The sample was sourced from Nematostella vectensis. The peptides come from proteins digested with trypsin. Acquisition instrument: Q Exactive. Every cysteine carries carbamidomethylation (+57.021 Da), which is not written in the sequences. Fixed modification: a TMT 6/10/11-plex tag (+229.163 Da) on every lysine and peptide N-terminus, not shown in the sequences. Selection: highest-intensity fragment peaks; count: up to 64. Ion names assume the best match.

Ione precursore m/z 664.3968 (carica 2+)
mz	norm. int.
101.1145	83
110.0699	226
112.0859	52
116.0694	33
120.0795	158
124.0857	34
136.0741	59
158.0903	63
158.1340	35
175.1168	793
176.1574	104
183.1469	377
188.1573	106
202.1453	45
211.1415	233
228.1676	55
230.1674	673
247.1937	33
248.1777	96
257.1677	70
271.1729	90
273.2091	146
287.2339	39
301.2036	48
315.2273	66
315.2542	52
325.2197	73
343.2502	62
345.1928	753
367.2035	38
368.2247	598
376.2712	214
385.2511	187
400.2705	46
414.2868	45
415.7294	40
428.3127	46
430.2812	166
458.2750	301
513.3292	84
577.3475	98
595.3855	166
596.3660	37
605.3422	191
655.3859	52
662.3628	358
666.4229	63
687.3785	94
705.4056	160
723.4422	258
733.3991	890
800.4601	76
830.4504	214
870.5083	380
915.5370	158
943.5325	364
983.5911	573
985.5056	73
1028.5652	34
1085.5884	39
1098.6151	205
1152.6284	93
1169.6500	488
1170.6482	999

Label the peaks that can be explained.
175.1168 y1+ +R
385.2511 y3+ +PI
595.3855 y5+ +PI
666.4229 y6+ +A
723.4422 y7+ +G
870.5083 y8+ +F
983.5911 y9+ +I
345.1928 b1+ +D
458.2750 b2+ +I
605.3422 b3+ +F
662.3628 b4+ +G
733.3991 b5+ +A
830.4504 b6+ +P
943.5325 b7+ +I
158.0903 y1-NH3+
271.1729 y2-NH3+
368.2247 y3-NH3+
430.2812 a2+
577.3475 a3+
705.4056 a5+
915.5370 a7+
655.3859 precursor-H2O++
183.1469 int. PI-CO
211.1415 int. PI
112.0859 immonium R-NH3
120.0795 immonium F
230.1674 cleaved tag

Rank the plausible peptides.
DIFGAPIPIR 0.99

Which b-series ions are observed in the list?
b1, b2, b3, b4, b5, b6 and b7.

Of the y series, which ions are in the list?
y1, y3, y5, y6, y7, y8 and y9.

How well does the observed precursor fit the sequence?
The theoretical m/z is 664.4004, which gives an error of -5.4 ppm.